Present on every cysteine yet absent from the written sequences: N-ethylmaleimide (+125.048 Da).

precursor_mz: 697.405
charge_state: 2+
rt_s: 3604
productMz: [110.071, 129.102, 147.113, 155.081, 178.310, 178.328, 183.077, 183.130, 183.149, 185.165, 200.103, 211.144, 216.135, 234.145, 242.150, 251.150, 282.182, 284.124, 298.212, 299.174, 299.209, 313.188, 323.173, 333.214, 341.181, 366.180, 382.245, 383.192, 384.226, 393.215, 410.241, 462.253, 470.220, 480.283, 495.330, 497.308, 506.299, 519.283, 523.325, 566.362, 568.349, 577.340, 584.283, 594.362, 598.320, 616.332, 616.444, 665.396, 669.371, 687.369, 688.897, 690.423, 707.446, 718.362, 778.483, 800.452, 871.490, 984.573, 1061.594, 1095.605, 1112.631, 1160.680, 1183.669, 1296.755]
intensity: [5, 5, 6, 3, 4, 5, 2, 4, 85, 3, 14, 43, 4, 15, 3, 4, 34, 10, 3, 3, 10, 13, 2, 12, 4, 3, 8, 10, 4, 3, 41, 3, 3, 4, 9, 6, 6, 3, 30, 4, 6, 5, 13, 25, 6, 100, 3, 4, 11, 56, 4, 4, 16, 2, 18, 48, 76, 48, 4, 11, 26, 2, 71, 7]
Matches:
* PIAQLALAPGEVSK - firm
Bonds covered: 13 of 13 | Order not shown by the fragments: none
Peak annotations:
y1 +K 147.113
y2 +S 234.145
y3 +V 333.214
y4 +E 462.253
y5 +G 519.283
y6 +P 616.332
y7 +A 687.369
y8 +L 800.452
y9 +A 871.490
y10 +L 984.573
y11 +Q 1112.631
y12 +A 1183.669
y13 +I 1296.755
b2 +PI 211.144
b3 +A 282.182
b4 +Q 410.241
b5 +L 523.325
b6 +A 594.362
b7 +L 707.446
b8 +A 778.483
b11 +PGE 1061.594
y1-H2O 129.102
y2-H2O 216.135
y6-H2O 598.320
y11-NH3 1095.605
b4-NH3 393.215
b5-NH3 506.299
b6-NH3 577.340
b7-NH3 690.423
a2 183.149
a4 382.245
a5 495.330
a6 566.362
p-NH3(2+) 688.897
int(PG) 155.081
int(AQ) 200.103
int(QL) 242.150
int(PGE) 284.124
int(LAL) 298.212
int(IAQ) 313.188
int(PGEV) 383.192
int(AQLA) 384.226

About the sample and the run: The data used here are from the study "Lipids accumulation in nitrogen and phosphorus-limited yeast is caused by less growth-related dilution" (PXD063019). The study's record names Yarrowia lipolytica and Rhodotorula toruloides. Recorded for this sample: strain: IFO0880; material: cells; method: label-free data-dependent acquisition, Orbitrap Fusion Lumos. Protease: trypsin. Ions fragmented via HCD.